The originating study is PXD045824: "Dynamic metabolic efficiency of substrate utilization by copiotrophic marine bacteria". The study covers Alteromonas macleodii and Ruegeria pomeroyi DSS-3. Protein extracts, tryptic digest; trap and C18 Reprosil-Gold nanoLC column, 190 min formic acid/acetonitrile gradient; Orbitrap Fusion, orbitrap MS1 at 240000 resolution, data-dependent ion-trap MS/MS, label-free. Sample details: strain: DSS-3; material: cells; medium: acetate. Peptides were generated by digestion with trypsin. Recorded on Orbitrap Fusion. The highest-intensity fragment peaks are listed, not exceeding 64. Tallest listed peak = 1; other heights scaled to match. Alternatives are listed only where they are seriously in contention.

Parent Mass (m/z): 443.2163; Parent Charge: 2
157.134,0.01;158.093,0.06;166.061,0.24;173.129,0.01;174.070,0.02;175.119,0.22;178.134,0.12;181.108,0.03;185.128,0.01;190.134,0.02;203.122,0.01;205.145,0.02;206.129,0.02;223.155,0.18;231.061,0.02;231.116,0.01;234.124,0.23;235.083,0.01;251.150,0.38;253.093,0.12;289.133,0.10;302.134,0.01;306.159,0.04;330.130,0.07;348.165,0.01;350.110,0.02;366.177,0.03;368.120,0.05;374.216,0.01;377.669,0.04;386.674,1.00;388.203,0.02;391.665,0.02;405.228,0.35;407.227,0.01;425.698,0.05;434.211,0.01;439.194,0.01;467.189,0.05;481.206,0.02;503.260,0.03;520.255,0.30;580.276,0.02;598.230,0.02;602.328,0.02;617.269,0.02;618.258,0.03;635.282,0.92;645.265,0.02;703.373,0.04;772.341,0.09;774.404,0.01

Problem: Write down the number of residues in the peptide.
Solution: 7 amino acid residues.

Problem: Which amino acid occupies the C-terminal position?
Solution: R = arginine.

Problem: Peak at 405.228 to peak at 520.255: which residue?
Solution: Subtraction gives 115.027, which matches the residue mass of aspartate (D) (115.027).

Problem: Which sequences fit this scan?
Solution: LHDDVMR, 99%

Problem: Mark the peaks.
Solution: 175.12 [y1], 306.16 [y2], 405.23 [y3], 520.26 [y4], 635.28 [y5], 772.34 [y6], 386.67 [y6^2], 251.15 [b2], 366.18 [b3], 481.21 [b4], 580.28 [b5], 158.09 [y1-NH3], 289.13 [y2-NH3], 388.20 [y3-NH3], 617.27 [y5-H2O], 618.26 [y5-NH3], 377.67 [y6-H2O^2], 348.17 [b3-H2O], 223.16 [a2], 434.21 [parent-H2O^2], 203.12 [VM-CO internal], 231.06 [DD internal], 231.12 [VM internal], 253.09 [HD internal], 330.13 [DDV internal], 368.12 [HDD internal], 467.19 [HDDV internal]

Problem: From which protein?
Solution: Small ribosomal subunit protein bS6 (rpsF, Q5LR50, Ruegeria pomeroyi), residues 81 to 87.